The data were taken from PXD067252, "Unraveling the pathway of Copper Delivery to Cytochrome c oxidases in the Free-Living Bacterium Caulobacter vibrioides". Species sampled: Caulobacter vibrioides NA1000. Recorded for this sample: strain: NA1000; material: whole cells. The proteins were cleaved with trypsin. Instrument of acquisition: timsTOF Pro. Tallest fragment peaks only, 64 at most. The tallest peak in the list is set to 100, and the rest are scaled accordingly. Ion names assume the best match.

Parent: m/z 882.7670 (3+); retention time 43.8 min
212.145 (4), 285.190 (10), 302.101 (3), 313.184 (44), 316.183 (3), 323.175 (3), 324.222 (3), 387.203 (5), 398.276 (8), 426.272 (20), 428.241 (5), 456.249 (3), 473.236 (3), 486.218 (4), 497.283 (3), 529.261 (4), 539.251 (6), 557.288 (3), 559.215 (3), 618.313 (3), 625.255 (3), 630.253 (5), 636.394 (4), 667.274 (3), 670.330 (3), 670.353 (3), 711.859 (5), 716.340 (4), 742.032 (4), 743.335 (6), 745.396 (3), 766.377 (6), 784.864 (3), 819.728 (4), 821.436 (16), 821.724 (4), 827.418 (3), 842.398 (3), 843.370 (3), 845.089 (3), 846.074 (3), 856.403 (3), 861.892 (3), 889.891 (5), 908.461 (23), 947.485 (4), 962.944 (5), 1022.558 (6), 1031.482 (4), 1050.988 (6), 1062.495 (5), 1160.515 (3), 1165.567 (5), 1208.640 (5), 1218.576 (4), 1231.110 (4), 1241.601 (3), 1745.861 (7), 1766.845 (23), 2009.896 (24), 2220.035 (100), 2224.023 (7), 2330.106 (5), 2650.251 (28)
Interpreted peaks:
a4 285.190
b4 313.184
a5 398.276
b5 426.272
y8 2+ 486.218
y12 2+ 716.340
y7 842.398
y22 2+ 1231.110
y17 2009.896
y19 2220.035
Assignment: IAAGLPLSFTQDDVVFEGHAIEC[+57.0215]R with an M+1 precursor
P(correct): 0.40
Not ruled out: IAAGLPLSFTQ[+0.9840]DDVVFEGHAIEC[+57.0215]R (prob. 0.10)